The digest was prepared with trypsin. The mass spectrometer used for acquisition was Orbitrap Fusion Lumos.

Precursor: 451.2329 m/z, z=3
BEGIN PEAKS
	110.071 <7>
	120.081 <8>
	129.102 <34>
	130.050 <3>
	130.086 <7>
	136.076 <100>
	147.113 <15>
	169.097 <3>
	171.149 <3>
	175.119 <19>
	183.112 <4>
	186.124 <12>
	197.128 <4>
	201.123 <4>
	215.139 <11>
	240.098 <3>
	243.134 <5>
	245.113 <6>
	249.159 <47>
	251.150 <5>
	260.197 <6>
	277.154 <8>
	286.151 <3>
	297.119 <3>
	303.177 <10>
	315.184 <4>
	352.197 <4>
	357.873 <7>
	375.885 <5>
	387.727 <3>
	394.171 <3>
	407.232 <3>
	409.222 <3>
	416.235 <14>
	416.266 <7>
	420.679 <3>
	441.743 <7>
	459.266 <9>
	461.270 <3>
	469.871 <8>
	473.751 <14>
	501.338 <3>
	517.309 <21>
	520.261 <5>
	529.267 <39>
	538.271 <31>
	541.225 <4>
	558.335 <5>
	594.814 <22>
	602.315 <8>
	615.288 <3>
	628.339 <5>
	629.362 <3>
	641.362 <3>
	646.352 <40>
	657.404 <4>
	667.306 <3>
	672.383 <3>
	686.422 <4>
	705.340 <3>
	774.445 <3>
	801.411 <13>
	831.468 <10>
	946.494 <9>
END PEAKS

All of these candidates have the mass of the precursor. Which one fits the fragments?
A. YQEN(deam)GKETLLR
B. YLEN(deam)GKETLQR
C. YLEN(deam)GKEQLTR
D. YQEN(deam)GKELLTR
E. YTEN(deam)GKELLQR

Option: B; peptide: YLEN(deam)GKETLQR. How many b and y ions match? 2 for A, 14 for B, 12 for C, 2 for D and 4 for E.

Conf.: 99%
Peak assignments: 136.076: imm(Y) | 175.119: y1 | 186.124: internal-GK | 197.128: internal-TL-H2O | 215.139: internal-TL | 243.134: internal-LE | 249.159: a2 | 277.154: b2 | 286.151: y2-NH3 | 303.177: y2 | 387.727: y6(2+) | 407.232: y7-H2O(2+) | 416.235: y7(2+) | 416.266: y3 | 473.751: y8(2+) | 517.309: y4 | 529.267: y9-H2O(2+) | 538.271: y9(2+) | 594.814: y10(2+) | 628.339: y5-H2O | 646.352: y5 | 774.445: y6 | 831.468: y7 | 946.494: y8